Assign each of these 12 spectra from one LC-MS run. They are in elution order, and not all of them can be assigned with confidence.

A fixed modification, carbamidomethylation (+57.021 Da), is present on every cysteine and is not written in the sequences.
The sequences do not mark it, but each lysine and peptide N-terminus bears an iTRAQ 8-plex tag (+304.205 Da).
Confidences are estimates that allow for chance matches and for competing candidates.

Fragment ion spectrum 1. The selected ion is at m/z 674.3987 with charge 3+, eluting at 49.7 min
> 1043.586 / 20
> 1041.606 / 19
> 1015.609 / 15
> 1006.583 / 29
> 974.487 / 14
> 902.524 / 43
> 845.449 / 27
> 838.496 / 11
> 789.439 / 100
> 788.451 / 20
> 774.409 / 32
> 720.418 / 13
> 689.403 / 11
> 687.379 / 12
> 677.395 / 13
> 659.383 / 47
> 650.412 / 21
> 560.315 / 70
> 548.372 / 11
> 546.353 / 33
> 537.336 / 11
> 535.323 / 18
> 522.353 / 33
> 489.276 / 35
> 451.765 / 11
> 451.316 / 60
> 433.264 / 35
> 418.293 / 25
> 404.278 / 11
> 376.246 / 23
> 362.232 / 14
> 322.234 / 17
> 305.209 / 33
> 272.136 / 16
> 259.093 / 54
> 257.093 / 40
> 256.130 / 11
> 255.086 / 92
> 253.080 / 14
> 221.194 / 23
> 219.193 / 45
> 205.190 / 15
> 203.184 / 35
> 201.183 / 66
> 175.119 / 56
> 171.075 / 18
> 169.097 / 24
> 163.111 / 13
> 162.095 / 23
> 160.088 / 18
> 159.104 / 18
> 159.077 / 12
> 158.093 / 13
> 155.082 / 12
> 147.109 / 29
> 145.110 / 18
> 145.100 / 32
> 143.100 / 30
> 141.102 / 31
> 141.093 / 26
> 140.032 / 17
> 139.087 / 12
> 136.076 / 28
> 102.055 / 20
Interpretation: GALQN(deam)IIPASTGAAK - 0.65 or GALQ(deam)NIIPASTGAAK - 0.35
Ion assignments for the leading candidate: 451.316 (y1), 522.353 (y2), 650.412 (y4), 838.496 (y6), 1006.583 (y8), 362.232 (b1), 433.264 (b2), 546.353 (b3), 789.439 (b5), 902.524 (b6), 1015.609 (b7), 256.130 (internal-PAS)

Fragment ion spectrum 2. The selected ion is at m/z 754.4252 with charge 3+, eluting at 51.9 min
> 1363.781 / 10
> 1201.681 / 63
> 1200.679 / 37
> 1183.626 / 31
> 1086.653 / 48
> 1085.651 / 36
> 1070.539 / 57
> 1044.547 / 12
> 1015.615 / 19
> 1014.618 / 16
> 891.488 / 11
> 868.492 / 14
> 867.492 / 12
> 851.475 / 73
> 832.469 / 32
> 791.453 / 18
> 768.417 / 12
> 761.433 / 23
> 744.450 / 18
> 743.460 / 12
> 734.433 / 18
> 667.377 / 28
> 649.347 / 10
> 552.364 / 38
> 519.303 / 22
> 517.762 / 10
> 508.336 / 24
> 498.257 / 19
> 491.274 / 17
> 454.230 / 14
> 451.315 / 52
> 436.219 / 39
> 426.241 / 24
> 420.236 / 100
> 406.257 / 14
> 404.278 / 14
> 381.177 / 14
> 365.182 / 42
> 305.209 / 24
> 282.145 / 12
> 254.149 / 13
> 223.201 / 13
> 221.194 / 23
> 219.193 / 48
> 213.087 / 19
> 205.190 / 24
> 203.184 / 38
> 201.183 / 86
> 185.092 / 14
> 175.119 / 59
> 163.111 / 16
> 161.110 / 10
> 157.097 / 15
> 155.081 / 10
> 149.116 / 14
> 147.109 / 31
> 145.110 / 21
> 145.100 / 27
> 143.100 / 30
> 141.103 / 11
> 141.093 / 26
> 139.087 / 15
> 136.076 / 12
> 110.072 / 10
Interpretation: TFNTSTGGLLLPSDTK at M+1 - 0.99
Ion assignments: 451.315 (y1), 552.364 (y2), 851.475 (y5), 426.241 (y5 2+), 406.257 (b1), 768.417 (b4), 1070.539 (b8), 1183.626 (b9)

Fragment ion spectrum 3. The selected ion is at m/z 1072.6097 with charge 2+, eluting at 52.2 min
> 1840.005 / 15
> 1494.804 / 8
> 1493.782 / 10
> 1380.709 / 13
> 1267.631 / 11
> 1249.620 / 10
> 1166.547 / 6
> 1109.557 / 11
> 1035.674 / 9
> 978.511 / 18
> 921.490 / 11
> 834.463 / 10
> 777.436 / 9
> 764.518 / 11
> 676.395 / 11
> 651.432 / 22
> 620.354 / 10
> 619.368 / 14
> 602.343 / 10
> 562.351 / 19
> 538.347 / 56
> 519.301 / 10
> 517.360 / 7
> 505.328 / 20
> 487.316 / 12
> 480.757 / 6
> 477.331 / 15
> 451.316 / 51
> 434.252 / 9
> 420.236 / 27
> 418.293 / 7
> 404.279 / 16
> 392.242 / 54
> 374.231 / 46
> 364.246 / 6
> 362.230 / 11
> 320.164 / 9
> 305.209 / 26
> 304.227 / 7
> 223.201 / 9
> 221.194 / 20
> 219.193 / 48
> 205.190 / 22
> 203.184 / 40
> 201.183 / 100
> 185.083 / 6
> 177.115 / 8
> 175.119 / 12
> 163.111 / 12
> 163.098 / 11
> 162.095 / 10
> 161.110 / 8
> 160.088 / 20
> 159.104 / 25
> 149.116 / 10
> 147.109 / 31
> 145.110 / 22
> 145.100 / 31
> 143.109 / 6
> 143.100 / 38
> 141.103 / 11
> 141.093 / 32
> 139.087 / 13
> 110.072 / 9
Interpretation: SLGGGTGSGMGTLLISK - 0.50 or SLGGGTGSGMGTLLLSK - 0.50
Ion assignments for the leading candidate: 451.316 (y1), 538.347 (y2), 651.432 (y3), 764.518 (y4), 1035.674 (y7), 392.242 (b1), 505.328 (b2), 562.351 (b3), 619.368 (b4), 676.395 (b5), 777.436 (b6), 834.463 (b7), 921.490 (b8), 978.511 (b9), 1109.557 (b10), 1267.631 (b12), 1380.709 (b13), 1493.782 (b14), 487.316 (b2-H2O), 1249.620 (b12-H2O), 364.246 (a1), 477.331 (a2)

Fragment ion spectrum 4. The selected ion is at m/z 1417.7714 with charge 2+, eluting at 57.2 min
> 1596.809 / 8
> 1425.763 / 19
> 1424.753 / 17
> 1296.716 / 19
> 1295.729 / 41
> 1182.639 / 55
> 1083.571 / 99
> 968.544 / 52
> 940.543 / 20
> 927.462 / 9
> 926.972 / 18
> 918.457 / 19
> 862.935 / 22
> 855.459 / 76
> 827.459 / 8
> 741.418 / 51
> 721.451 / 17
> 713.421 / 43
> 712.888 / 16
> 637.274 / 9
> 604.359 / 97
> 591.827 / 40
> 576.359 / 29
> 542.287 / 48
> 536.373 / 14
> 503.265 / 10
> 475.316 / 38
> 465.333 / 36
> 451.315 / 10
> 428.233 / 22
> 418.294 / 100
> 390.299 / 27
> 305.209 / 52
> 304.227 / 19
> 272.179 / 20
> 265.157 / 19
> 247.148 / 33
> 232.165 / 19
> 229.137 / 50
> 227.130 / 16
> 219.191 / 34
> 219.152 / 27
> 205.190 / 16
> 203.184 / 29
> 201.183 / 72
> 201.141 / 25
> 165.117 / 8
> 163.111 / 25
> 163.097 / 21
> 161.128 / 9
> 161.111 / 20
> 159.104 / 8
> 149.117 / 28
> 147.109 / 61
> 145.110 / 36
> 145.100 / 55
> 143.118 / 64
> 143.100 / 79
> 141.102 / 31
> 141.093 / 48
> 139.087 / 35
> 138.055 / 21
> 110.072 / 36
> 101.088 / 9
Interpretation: LGEHNIEVLEGNEQFINAAK at M+1 - 0.70
Ion assignments: 451.315 (y1), 418.294 (b1), 475.316 (b2), 604.359 (b3), 741.418 (b4), 855.459 (b5), 968.544 (b6), 390.299 (a1), 576.359 (a3), 713.421 (a4), 827.459 (a5), 940.543 (a6), 110.072 (Imm-H), 305.209 (intact tag)

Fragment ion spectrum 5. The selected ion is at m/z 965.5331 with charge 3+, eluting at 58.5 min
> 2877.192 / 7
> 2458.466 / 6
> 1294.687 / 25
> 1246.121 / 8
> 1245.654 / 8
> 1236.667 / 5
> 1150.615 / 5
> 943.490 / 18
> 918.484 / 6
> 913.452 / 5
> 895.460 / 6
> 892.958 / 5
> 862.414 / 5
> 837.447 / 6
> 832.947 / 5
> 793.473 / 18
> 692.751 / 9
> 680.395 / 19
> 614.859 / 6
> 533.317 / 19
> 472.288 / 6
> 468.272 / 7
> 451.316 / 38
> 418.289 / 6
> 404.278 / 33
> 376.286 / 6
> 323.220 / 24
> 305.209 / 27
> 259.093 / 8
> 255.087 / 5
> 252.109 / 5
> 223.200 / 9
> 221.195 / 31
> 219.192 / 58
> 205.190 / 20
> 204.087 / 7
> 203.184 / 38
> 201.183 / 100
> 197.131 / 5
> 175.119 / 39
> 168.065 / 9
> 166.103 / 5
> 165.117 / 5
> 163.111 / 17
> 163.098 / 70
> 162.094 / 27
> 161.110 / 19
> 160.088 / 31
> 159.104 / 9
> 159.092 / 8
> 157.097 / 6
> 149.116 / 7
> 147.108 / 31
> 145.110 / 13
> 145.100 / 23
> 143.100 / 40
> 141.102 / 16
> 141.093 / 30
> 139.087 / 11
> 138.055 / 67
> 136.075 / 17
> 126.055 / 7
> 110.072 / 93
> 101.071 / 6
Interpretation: VEFLLNAHSSKDEVQNAVQR at M+2 - 0.70
Ion assignments: 175.119 (y1), 943.490 (y8), 832.947 (y12 2+), 404.278 (b1), 533.317 (b2), 680.395 (b3), 793.473 (b4), 614.859 (b8 2+), 892.958 (y13-NH3 2+), 1236.667 (y19-NH3 2+), 376.286 (a1), 101.071 (Imm-Q), 110.072 (Imm-H), 305.209 (intact tag)

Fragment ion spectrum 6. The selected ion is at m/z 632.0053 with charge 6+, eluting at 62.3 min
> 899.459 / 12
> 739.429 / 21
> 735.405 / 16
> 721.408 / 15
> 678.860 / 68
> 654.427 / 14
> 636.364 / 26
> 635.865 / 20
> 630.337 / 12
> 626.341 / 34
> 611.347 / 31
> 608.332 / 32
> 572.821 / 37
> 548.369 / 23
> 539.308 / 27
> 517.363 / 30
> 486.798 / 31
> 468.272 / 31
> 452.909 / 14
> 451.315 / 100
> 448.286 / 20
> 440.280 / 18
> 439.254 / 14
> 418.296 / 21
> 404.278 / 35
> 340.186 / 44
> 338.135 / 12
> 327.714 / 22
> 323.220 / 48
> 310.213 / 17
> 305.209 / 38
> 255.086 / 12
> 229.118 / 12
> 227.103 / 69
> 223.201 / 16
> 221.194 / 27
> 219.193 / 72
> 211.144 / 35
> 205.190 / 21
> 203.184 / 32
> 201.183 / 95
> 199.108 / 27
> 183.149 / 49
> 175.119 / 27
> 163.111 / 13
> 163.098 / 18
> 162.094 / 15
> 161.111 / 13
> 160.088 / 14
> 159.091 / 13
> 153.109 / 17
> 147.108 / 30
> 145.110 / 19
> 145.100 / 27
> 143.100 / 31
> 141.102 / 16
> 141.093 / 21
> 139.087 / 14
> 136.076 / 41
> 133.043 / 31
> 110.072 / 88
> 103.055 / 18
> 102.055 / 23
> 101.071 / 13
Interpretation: YASICQQN(deam)GIVPIVEPEILPDGDHDLKR at M+1 - 0.75 or YASICQQNGIVPIVEPEILPDGDHDLKR at M+2 - 0.10
Ion assignments for the leading candidate: 175.119 (y1), 486.798 (y5 2+), 572.821 (y7 2+), 630.337 (y8 2+), 678.860 (y9 2+), 452.909 (y9 3+), 735.405 (y10 2+), 468.272 (b1), 539.308 (b2), 626.341 (b3), 739.429 (b4), 899.459 (b5), 608.332 (b3-H2O), 440.280 (a1), 310.213 (internal-IVP), 340.186 (internal-PEI), 439.254 (internal-PIVE), 101.071 (Imm-Q), 102.055 (Imm-E), 110.072 (Imm-H), 133.043 (Imm-C(cam)), 136.076 (Imm-Y)

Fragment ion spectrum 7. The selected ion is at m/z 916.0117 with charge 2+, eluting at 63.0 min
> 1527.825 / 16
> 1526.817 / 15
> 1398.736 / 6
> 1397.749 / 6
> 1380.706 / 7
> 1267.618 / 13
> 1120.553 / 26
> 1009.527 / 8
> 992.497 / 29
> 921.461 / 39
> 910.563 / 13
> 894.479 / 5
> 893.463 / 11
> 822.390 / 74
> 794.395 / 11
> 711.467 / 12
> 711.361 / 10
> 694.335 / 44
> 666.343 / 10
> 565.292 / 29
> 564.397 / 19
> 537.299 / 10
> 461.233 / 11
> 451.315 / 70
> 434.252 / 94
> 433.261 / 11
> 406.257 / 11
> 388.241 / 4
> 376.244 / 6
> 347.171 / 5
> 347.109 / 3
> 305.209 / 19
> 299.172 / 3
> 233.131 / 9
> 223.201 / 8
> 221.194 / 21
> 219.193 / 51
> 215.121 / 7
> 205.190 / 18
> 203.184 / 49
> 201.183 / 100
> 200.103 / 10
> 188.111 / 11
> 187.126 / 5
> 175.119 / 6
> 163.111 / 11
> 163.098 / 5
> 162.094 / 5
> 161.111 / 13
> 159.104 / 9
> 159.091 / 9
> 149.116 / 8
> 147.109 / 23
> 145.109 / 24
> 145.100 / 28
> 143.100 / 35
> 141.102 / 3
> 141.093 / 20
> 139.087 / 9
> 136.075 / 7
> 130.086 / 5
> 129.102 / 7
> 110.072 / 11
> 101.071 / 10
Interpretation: Q(deam)MEQVAQFLK - 0.99
Ion assignments: 451.315 (y1), 564.397 (y2), 711.467 (y3), 910.563 (y5), 434.252 (b1), 565.292 (b2), 694.335 (b3), 822.390 (b4), 921.461 (b5), 992.497 (b6), 1120.553 (b7), 1267.618 (b8), 1380.706 (b9), 406.257 (a1), 537.299 (a2), 666.343 (a3), 794.395 (a4), 893.463 (a5), 200.103 (internal-AQ), 299.172 (internal-QVA), 347.171 (internal-AQF), 101.071 (Imm-Q), 305.209 (intact tag)

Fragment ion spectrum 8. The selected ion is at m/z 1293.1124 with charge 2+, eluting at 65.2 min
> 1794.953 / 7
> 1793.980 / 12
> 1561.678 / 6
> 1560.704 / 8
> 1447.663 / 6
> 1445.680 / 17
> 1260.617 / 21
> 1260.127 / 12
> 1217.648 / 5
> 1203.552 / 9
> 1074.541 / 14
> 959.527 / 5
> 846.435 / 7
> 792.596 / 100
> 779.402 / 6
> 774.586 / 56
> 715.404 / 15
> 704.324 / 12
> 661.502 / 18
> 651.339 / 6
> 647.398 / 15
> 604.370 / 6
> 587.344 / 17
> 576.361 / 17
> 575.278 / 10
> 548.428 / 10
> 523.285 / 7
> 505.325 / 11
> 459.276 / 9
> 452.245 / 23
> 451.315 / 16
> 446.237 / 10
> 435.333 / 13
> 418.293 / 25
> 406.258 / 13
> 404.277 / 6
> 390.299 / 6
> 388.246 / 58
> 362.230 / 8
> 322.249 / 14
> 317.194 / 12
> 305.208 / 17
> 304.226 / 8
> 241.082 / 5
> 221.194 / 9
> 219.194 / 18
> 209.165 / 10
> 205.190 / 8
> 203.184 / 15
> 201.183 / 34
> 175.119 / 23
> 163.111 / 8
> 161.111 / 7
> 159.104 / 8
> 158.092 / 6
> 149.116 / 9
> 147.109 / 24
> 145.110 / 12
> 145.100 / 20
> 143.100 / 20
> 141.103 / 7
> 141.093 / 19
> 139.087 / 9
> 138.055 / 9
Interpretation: M(ox)AQQMLDLEEQLEEEEAAR at M+2 - 0.99
Ion assignments: 175.119 (y1), 317.194 (y3), 446.237 (y4), 575.278 (y5), 704.324 (y6), 1203.552 (y10), 1445.680 (y12), 1560.704 (y13), 452.245 (b1), 523.285 (b2), 651.339 (b3), 779.402 (b4), 158.092 (y1-NH3), 587.344 (b3-CH4SO), 715.404 (b4-CH4SO), 959.527 (b6-CH4SO)

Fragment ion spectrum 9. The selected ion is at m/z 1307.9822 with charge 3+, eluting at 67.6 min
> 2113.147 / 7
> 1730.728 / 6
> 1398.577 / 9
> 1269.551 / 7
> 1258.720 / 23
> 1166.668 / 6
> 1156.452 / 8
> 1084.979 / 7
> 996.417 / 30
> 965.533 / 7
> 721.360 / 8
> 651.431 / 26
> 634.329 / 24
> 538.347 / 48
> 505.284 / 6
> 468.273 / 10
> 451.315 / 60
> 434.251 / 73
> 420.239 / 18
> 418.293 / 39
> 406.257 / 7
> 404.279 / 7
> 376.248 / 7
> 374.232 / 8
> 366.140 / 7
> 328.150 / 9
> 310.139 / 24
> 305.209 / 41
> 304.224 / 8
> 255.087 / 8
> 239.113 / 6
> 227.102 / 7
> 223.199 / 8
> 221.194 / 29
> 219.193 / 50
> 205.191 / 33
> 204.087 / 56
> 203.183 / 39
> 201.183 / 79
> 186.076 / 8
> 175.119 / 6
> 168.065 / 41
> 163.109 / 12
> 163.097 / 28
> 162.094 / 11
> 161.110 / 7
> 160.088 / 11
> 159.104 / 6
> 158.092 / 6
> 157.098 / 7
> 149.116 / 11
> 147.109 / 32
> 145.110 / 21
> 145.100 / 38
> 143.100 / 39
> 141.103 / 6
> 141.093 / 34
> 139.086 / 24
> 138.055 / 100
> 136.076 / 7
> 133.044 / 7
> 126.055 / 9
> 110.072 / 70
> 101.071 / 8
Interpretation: EAESCDCLQ(deam)GFQLTHSLGGGTGSGMGTLLISK at M+1 - 0.55 or EAESCDCLQGFQ(deam)LTHSLGGGTGSGMGTLLISK at M+1 - 0.10 or EAESCDCLQGFQLTHSLGGGTGSGMGTLLISK at M+2 - 0.10 or EAESCDCLQGFQLTHSLGGGTGSGMGTLLLSK at M+2 - 0.10
Ion assignments for the leading candidate: 451.315 (y1), 538.347 (y2), 651.431 (y3), 434.251 (b1), 505.284 (b2), 634.329 (b3), 721.360 (b4), 996.417 (b6), 1156.452 (b7), 1269.551 (b8), 1398.577 (b9), 1730.728 (b12), 1084.979 (b16 2+), 406.257 (a1), 101.071 (Imm-Q), 110.072 (Imm-H), 133.044 (Imm-C(cam)), 305.209 (intact tag)

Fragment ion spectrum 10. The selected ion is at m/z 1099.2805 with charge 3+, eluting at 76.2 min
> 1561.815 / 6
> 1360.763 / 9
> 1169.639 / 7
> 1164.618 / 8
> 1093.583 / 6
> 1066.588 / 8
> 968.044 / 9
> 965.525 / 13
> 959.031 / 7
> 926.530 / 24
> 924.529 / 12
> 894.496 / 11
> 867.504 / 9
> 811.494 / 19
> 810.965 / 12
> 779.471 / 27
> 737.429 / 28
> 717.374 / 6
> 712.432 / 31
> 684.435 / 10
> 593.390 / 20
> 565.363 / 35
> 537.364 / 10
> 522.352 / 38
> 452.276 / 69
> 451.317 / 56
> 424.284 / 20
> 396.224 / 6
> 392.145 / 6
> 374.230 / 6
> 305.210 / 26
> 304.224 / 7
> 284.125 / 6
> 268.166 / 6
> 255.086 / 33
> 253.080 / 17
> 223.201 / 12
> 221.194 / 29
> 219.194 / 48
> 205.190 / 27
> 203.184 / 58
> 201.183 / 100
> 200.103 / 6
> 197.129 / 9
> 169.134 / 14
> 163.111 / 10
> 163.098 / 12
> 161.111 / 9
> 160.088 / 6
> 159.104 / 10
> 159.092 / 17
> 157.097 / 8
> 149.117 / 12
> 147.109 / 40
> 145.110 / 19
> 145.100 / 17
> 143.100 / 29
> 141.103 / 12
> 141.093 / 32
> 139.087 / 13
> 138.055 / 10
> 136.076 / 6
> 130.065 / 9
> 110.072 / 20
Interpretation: FLFVDKN(deam)FINSPVAQADWAAK at M+1 - 0.90
Ion assignments: 451.317 (y1), 522.352 (y2), 593.390 (y3), 779.471 (y4), 894.496 (y5), 965.525 (y6), 1093.583 (y7), 1164.618 (y8), 1360.763 (y10), 1561.815 (y12), 452.276 (b1), 565.363 (b2), 712.432 (b3), 811.494 (b4), 926.530 (b5), 737.429 (b7 2+), 810.965 (b8 2+), 867.504 (b9 2+), 924.529 (b10 2+), 968.044 (b11 2+), 959.031 (b11-H2O 2+), 424.284 (a1), 537.364 (a2), 684.435 (a3), 169.134 (internal-PV-CO), 197.129 (internal-PV), 200.103 (internal-AQ), 268.166 (internal-PVA), 396.224 (internal-PVAQ), 159.092 (Imm-W), 305.210 (intact tag)

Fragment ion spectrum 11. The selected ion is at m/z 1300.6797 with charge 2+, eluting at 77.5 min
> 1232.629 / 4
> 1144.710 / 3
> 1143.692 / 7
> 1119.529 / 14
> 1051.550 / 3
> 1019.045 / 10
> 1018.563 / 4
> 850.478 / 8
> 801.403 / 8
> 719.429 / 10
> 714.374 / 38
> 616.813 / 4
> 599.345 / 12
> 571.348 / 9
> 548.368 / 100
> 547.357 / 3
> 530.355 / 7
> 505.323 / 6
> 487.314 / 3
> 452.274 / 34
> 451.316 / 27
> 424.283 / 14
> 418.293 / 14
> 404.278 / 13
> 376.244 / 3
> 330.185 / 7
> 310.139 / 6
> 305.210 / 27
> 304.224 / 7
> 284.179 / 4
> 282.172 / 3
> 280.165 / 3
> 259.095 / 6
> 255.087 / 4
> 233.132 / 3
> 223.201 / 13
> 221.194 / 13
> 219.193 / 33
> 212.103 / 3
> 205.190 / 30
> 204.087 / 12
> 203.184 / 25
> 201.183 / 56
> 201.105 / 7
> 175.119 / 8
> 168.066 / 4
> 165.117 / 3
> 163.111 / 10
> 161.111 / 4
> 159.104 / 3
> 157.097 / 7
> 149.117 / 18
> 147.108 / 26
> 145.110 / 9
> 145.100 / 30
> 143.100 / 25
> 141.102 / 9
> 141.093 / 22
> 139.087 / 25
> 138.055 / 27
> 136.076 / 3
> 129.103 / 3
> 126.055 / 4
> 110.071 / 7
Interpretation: FFDSFGNLSSASAIMGNPK at M+2 - 0.99
Ion assignments: 451.316 (y1), 548.368 (y2), 719.429 (y4), 850.478 (y5), 452.274 (b1), 599.345 (b2), 714.374 (b3), 801.403 (b4), 1119.529 (b7), 1232.629 (b8), 530.355 (y2-H2O), 424.283 (a1), 571.348 (a2), 305.210 (intact tag)

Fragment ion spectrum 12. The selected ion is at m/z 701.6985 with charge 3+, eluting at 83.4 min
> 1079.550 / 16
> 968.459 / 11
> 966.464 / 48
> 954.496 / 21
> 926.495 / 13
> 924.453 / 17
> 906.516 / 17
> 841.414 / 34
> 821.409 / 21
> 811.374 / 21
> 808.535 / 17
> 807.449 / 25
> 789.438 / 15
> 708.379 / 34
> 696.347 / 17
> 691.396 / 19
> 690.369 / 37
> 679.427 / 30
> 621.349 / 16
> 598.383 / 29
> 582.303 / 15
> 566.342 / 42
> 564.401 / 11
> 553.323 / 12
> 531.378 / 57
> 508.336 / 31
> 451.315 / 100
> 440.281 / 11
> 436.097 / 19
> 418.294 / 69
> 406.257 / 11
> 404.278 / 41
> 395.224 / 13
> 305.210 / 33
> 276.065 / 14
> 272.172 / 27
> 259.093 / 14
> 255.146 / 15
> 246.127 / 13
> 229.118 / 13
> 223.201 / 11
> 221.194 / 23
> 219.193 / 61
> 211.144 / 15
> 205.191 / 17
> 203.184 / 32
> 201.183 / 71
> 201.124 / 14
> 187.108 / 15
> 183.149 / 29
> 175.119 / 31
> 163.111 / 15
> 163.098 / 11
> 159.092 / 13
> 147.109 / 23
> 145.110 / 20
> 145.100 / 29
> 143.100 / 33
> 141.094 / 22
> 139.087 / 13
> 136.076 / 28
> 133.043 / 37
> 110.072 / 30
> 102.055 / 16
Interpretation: SGTASVVCLLN(deam)NFYPR - 0.90 or SGTASVVCLLNN(deam)FYPR - 0.05
Ion assignments for the leading candidate: 175.119 (y1), 272.172 (y2), 582.303 (y4), 696.347 (y5), 811.374 (y6), 924.453 (y7), 621.349 (b4), 708.379 (b5), 807.449 (b6), 906.516 (b7), 255.146 (y2-NH3), 690.369 (b5-H2O), 789.438 (b6-H2O), 133.043 (Imm-C(cam)), 136.076 (Imm-Y), 305.210 (intact tag)

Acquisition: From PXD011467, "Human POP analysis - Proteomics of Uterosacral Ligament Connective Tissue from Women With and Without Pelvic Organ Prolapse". The analysed material came from Homo sapiens. Experimental condition: material: uterosacral ligament connective tissue. Proteolysis: trypsin. Measurements were performed with Q Exactive as the instrument.